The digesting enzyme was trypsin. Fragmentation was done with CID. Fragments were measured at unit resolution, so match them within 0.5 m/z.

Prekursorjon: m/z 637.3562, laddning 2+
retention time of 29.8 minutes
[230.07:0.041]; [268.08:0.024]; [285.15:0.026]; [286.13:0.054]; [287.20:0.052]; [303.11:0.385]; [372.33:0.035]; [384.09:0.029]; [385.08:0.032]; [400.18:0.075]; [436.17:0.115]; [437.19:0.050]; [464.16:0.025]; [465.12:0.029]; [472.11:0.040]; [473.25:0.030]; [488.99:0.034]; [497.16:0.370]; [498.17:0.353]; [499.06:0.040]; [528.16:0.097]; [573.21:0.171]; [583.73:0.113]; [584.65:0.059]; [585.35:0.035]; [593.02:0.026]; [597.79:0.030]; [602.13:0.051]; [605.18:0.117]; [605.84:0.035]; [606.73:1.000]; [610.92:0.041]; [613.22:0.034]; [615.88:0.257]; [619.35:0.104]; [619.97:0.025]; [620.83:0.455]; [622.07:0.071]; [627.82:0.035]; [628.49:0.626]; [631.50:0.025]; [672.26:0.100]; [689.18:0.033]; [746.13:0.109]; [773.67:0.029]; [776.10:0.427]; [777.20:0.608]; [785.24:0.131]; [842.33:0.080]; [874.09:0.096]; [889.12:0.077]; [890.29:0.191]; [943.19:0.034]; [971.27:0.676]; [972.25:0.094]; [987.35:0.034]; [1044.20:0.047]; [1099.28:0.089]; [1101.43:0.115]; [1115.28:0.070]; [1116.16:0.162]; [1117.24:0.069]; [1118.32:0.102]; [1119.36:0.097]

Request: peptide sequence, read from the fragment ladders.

The uncharged mass of the precursor at m/z 637.3562 (2+) is 1272.698 Da.

From the C-terminus, the y series, with water plus one proton (19.018) as its origin:
y2 303.11: +284.09 = a gap consistent with F + H, or H + M(+15.99), or Q + R
y 488.99: +185.88 = a gap consistent with W, or A + D, or E + G, or S + V
y 602.13: +113.14 = L/I
y 689.18: +87.05 = S
y 746.13: +56.95 = G
y 874.09: +127.96 = Q
y 987.35: +113.26 = L/I
Remaining mass between the last y ion and MH+: 286.36 = G with the terminal +229.16

b ions read from the N-terminal end; the starting point is a proton (1.007):
b2 400.18: +399.17 = a gap consistent with A + V, or G + L/I, after taking off the terminal +229.16
b3 528.16: +127.98 = Q
b5 672.26: +144.10 = a gap consistent with G + S
b6 785.24: +112.98 = L/I
b7 842.33: +57.09 = G
b8 971.27: +128.94 = E
b9 1099.28: +128.01 = Q
Remaining mass between the last b ion and MH+ - H2O: 156.41 = R

This spectrum was matched to [TMT6plex]-GLQGSLGEQR, which has a computed mass of 1272.699 Da. The steps do not tell L from I, so the letters chosen there are not shown by the ladders.

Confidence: very high, 99%
Peak assignments: 303.11 [y2] | 400.18 [b2] | 472.11 [y4-NH3] | 488.99 [y4] | 528.16 [b3] | 602.13 [y5] | 628.49 [prec-H2O++] | 672.26 [b5] | 689.18 [y6] | 746.13 [y7] | 785.24 [b6] | 842.33 [b7] | 874.09 [y8] | 971.27 [b8] | 972.25 [b8 isotope] | 987.35 [y9] | 1099.28 [b9]